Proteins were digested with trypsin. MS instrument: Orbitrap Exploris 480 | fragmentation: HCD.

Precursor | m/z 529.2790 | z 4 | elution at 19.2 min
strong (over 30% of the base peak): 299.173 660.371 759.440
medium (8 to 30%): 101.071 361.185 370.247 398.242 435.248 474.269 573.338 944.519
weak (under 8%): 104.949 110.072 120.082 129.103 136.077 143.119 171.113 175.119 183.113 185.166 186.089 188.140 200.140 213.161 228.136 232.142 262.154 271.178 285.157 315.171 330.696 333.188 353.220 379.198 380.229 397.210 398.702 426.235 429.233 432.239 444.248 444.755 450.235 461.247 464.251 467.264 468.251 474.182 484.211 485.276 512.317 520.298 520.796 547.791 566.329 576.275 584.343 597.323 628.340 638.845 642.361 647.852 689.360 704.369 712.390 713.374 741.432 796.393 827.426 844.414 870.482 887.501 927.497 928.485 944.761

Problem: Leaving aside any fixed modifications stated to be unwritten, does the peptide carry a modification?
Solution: No, nothing to report.

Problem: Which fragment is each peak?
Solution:
101.071  imm. Q
110.072  imm. H
120.082  imm. F
175.119  y1+
262.154  y2+
330.696  b5++
333.188  y3+
432.239  b11+++
461.247  y4+
547.791  b9++
576.275  y5+
597.323  b10++
638.845  b11-H2O++
647.852  b11++
689.360  y6+
704.369  b12-H2O++
713.374  b12++
827.426  b14++

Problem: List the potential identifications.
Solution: FKRLDPEAHVTMIDQASR
Probability: 99%
Next best: -
Probably mixed in: VLDTPGLADR, charge 2, m/z 528.79; its peaks: b2+ 213.161, y3+ 361.185, b4+ 429.233, y4+ 474.269, y6+ 628.340, y8+ 844.414